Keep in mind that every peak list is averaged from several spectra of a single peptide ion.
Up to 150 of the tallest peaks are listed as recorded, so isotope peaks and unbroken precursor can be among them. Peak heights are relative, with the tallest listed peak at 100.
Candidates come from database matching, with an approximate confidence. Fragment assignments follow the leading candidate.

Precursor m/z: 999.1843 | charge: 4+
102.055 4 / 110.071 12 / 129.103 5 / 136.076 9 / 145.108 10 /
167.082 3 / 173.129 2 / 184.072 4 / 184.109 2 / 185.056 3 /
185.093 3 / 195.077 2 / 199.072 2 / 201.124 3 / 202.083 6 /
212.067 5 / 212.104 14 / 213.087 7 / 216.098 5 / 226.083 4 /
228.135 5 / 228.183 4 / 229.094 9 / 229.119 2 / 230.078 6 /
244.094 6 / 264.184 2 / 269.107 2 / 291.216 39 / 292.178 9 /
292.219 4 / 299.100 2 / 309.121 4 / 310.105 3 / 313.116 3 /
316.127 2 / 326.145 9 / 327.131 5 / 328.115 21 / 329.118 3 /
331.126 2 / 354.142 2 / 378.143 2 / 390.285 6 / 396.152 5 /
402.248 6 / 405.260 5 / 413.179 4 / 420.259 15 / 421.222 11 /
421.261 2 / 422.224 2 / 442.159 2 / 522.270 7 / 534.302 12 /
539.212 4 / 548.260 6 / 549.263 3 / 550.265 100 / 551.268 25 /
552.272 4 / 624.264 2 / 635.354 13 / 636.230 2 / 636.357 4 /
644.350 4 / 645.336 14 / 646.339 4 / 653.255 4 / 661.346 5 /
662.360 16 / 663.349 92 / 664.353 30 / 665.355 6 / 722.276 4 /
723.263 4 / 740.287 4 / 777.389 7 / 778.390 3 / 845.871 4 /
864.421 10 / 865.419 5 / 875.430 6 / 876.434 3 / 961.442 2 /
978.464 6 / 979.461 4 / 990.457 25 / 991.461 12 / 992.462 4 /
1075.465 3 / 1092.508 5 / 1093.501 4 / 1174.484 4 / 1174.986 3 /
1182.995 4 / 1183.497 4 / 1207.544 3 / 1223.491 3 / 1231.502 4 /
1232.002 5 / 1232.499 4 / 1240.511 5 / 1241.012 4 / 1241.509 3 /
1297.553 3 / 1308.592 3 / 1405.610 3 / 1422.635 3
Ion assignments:
291.22 → y1
420.26 → y2
534.30 → y3
662.36 → y4
777.39 → y5
864.42 → y6
978.46 → y7
1092.51 → y8
292.18 → b1
421.22 → b2
550.27 → b3
663.35 → b4
875.43 → b6
990.46 → b7
402.25 → y2-H2O
644.35 → y4-H2O
961.44 → y7-NH3
1231.50 → y20-NH3++
645.34 → b4-H2O
264.18 → a1
522.27 → a3
635.35 → a4
173.13 → SL-CO internal
184.07 → NS-H2O internal
184.11 → PN-CO internal
185.09 → PD-CO internal
201.12 → SL internal
202.08 → NS internal
212.10 → PN internal
213.09 → PD internal
216.10 → NT internal
226.08 → EN-H2O internal
229.09 → NN internal
229.12 → LD internal
230.08 → DN internal
244.09 → EN internal
269.11 → HM internal
313.12 → DNT-H2O internal
316.13 → NNS internal
326.15 → PNN internal
327.13 → DPN internal
328.12 → PDD internal
331.13 → DNT internal
354.14 → SEH internal
413.18 → PNNS internal
442.16 → DDPN internal
539.21 → PDDPN internal
653.26 → PDDPNN internal
102.06 → E immonium
110.07 → H immonium
145.11 → whole tag
292.22 → y1 M+1
329.12 → PDD internal M+1
421.26 → y2 M+1
422.22 → b2 M+1
551.27 → b3 M+1
552.27 → b3 M+2
636.36 → a4 M+1
646.34 → b4-H2O M+1
664.35 → b4 M+1
665.36 → b4 M+2
778.39 → y5 M+1
865.42 → y6 M+1
876.43 → b6 M+1
979.46 → y7 M+1
991.46 → b7 M+1
992.46 → b7 M+2
1093.50 → y8 M+1
1232.00 → y20-NH3++ M+1
1232.50 → y20-NH3++ M+2
Peptide: [iTRAQ4plex]-FEEIPDDPNNSLDNTENSEHMNTNNNSDQNEK[iTRAQ4plex], probability 0.90
Formula: C155[13C]6H245N47[15N]2O68S | Theoretical neutral mass: 3992.7082 Da

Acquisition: Species of origin: Plasmodium falciparum. Fragmentation mode: HCD.